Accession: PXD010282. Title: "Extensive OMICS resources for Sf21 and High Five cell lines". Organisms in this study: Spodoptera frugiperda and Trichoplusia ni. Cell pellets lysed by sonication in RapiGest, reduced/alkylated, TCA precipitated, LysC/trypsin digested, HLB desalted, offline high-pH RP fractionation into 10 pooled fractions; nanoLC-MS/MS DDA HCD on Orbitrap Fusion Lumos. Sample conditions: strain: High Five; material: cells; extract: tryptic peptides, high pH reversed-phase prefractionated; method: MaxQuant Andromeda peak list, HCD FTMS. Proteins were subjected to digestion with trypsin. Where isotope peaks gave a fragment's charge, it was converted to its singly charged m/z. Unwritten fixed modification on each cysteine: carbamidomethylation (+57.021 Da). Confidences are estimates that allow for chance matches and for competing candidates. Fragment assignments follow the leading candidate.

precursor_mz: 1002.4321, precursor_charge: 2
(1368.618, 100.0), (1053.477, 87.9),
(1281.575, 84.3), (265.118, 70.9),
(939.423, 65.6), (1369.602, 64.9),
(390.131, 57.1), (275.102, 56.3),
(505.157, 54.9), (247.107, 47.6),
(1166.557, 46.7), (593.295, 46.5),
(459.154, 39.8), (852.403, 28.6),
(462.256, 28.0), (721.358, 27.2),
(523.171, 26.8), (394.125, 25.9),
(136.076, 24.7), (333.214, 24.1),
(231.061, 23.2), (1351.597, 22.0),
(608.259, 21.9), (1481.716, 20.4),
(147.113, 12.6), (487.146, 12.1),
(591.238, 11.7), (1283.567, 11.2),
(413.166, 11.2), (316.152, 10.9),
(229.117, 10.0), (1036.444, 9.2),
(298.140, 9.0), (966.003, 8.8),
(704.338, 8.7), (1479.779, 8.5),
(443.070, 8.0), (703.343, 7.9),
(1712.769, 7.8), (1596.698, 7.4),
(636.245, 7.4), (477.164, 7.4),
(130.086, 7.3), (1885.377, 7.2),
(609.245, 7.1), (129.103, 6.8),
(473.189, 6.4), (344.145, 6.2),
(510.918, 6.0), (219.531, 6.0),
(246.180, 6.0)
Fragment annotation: 129.103 is y1-H2O; 130.086 is y1-NH3; 136.076 is imm. Y; 147.113 is y1; 229.117 is internal-DL; 231.061 is internal-DD; 246.180 is y2; 265.118 is a2; 275.102 is b2-H2O; 298.140 is internal-DLS-H2O; 316.152 is internal-DLS; 333.214 is y3; 344.145 is internal-DDL; 390.131 is b3-H2O; 394.125 is internal-YDD; 462.256 is y4; 505.157 is b4-H2O; 523.171 is b4; 593.295 is y5; 608.259 is a5; 636.245 is b5; 703.343 is y6-H2O; 704.338 is y6-NH3; 721.358 is y6; 852.403 is y7; 939.423 is y8; 1036.444 is y9-NH3; 1053.477 is y9; 1166.557 is y10; 1281.575 is y11; 1351.597 is y12-NH3; 1368.618 is y12; 1481.716 is y13; 1596.698 is y14
Assignment: EYDDLSDLNSMQMESVK - 99%
Elemental formula: C82H130N20O34S2
Calculated monoisotopic mass: 2002.8500 Da
Precursor mass error: -0.2 ppm
Share of listed intensity explained: 79%
Bonds covered: 14 of 16
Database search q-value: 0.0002
Protein: Membrane-associated progesterone receptor component 2-like (LOC113507081, A0A7E5WY09)
Organism: Trichoplusia ni